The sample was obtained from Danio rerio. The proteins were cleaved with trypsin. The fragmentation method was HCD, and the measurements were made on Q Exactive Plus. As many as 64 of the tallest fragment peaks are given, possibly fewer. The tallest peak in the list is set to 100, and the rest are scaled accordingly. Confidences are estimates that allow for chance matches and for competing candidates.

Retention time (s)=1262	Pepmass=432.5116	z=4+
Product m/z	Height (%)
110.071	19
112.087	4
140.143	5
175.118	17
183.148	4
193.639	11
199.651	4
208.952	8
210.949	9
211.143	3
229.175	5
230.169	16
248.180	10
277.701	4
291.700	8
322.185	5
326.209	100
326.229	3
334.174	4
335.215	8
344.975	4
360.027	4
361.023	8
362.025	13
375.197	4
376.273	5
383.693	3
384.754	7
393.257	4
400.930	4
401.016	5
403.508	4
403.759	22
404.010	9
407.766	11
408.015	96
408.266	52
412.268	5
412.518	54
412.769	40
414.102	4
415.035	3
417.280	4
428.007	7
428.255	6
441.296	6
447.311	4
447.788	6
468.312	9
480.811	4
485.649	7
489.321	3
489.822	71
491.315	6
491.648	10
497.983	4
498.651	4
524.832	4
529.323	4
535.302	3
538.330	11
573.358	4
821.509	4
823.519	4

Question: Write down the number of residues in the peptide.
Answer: Length: 10 residues.

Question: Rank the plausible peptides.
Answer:
* [+229.1629]-RVPS[+79.9663]PIVHK[+229.1629]R (99%)

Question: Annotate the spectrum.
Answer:
imm. H	110.071
imm. R-NH3	112.087
y(1)	175.118
internal PI-CO	183.148
b(1) 2+	193.639
internal PI	211.143
intact tag	230.169
b(3) 2+	291.700
b(4)-H3PO4 2+	326.209
b(4) 2+	375.197
y(4) 2+	384.754
parent-H3PO4 4+	408.015
parent-H3PO4 4+ 13C	408.266
parent-H2O 4+	428.007
parent-NH3 4+	428.255
y(5) 2+	441.296
b(2)-NH3	468.312
b(7)-H3PO4 2+	480.811
y(6) 2+	489.822

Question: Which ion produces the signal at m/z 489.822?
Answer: m/z: 489.822 | Ion: y(6) 2+ | Description: the last 6 residues (PIVHKR), charge 2+